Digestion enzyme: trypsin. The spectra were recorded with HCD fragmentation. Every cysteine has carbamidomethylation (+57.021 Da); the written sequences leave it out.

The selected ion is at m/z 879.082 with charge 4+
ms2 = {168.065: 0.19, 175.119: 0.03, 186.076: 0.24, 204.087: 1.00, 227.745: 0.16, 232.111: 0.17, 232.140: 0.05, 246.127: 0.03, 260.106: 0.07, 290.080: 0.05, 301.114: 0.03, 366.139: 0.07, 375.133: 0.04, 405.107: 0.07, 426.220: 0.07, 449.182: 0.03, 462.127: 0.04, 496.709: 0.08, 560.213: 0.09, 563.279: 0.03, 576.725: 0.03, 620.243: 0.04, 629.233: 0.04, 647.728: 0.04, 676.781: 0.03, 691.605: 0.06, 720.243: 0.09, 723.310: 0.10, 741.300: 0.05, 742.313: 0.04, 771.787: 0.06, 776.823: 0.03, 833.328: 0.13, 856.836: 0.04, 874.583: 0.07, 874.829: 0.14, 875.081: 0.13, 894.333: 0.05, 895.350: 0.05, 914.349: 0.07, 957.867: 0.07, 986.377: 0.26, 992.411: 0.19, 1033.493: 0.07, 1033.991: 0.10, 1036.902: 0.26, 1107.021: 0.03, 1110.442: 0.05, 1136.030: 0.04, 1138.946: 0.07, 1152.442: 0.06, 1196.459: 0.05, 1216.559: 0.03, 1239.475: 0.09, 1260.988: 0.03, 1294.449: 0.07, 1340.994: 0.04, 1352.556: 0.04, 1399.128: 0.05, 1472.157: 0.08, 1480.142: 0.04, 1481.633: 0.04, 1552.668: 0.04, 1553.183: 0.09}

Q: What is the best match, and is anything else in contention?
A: CVDGQCICEDGFTGSDCAELSCPGDCHGHGR
Conf.: almost certain

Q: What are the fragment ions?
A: y18^2+ at 986.377, y19^2+ at 1036.902, y9 at 992.411, a2 at 232.111, parent-NH3^4+ at 874.829, b7 at 833.328, parent-NH3^4+ M+1 at 875.081, y6 at 723.310, b6 at 720.243, y11 at 1239.475, b5 at 560.213, y9^2+ at 496.709, parent-H2O^4+ at 874.583, y21^2+ at 1138.946, b2 at 260.106, CED internal at 405.107, y16^2+ at 914.349, y17^2+ at 957.867, b11 at 1294.449, y4 at 426.220, y19^3+ at 691.605, y10 at 1152.442, y13^2+ at 741.300, y2 at 232.140, CE internal at 290.080, y8 at 895.350, y24^3+ at 894.333, y22^2+ at 1196.459, y20^2+ at 1110.442, y15^2+ at 856.836, y11^2+ at 620.243, y24^2+ at 1340.994, b3 at 375.133, CEDG internal at 462.127, y12 at 1352.556, y14^2+ at 776.823, y23^2+ at 1260.988, y1 at 175.119, y12^2+ at 676.781, y10^2+ at 576.725, DGQ internal at 301.114, y5 at 563.279

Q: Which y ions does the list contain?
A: y1, y2, y4, y5, y6, y8, y9, y10, y11, y12, y13, y14, y15, y16, y17, y18, y19, y20, y21, y22, y23 and y24.

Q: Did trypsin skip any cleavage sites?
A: No missed cleavages.

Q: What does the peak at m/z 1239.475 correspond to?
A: m/z 1239.475 is labelled y11, which refers to the last 11 residues (SCPGDCHGHGR), charge 1+.